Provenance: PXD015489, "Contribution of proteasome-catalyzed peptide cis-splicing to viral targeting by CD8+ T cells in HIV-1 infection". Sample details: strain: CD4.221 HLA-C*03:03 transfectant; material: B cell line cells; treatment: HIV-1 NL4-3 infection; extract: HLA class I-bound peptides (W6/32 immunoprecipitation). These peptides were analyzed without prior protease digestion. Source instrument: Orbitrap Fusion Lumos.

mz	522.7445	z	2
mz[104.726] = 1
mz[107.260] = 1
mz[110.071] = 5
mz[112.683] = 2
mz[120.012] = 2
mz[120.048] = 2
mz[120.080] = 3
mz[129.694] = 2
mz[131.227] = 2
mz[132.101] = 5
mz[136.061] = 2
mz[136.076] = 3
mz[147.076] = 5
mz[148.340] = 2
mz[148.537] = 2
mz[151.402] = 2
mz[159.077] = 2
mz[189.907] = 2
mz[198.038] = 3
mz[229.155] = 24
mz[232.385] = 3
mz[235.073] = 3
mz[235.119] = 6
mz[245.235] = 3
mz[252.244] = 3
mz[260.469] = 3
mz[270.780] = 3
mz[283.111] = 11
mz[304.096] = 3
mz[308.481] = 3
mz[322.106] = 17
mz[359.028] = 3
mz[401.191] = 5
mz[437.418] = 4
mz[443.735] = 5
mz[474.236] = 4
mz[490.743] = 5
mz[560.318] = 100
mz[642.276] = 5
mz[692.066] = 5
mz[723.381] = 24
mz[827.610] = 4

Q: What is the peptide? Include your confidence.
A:
- SSM(+15.99)YPPHPL [99%]

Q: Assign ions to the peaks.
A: 110.071 (imm H), 132.101 (y1), 136.076 (imm Y), 147.076 (a2), 229.155 (y2), 235.073 (int SM(+15.99)), 235.119 (int PH), 304.096 (b3-H2O), 322.106 (b3), 490.743 (precursor-CH4SO 2+), 560.318 (y5), 723.381 (y6)

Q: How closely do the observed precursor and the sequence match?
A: From the calculated m/z, 522.7446, an error of -0.2 ppm follows.

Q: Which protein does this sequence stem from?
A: Phosphatidylinositol 4-kinase alpha (PI4KA, P42356), residues 1625 to 1633.

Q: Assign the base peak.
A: The peak at m/z 560.318 belongs to y5, i.e. the last 5 residues (PPHPL), charge 1+.

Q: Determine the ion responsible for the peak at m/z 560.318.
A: The ion y5 accounts for m/z 560.318: the last 5 residues (PPHPL), charge 1+.